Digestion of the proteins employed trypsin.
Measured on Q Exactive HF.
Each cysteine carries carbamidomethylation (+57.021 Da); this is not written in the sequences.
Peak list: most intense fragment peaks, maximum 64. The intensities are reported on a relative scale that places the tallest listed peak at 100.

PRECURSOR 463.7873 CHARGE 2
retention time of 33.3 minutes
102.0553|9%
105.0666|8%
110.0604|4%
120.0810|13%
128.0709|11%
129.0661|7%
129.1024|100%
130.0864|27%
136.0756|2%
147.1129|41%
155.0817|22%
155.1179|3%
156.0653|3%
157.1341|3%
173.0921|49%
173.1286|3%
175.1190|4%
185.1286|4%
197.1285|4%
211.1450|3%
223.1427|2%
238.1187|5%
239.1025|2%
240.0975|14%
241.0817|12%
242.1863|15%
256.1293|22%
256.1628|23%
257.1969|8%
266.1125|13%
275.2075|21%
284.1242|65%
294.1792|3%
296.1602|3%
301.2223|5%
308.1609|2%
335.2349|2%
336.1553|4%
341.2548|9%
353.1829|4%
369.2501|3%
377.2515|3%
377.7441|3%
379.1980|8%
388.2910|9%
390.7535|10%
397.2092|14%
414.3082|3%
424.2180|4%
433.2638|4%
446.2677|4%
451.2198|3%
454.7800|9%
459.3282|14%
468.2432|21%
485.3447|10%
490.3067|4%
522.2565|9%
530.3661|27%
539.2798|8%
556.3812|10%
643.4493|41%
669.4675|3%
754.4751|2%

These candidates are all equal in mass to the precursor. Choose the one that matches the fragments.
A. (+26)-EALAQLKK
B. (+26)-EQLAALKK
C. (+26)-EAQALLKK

Option B.

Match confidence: 90%
Fragment ions:
- y1, 147.1129
- y2, 275.2075
- y3, 388.2910
- y4, 459.3282
- y5, 530.3661
- y6, 643.4493
- b1, 156.0653
- b2, 284.1242
- b3, 397.2092
- b4, 468.2432
- b5, 539.2798
- y1-H2O, 129.1024
- y1-NH3, 130.0864
- y2-H2O, 257.1969
- y7-NH3, 754.4751
- y7-NH3²⁺, 377.7441
- b2-H2O, 266.1125
- b3-H2O, 379.1980
- b4-NH3, 451.2198
- b5-NH3, 522.2565
- a1, 128.0709
- a2, 256.1293
- precursor-H2O²⁺, 454.7800
- int. LA-CO, 157.1341
- int. LA, 185.1286
- int. LK, 242.1863
- int. LAA, 256.1628
- int. LAAL, 369.2501
- imm. E, 102.0553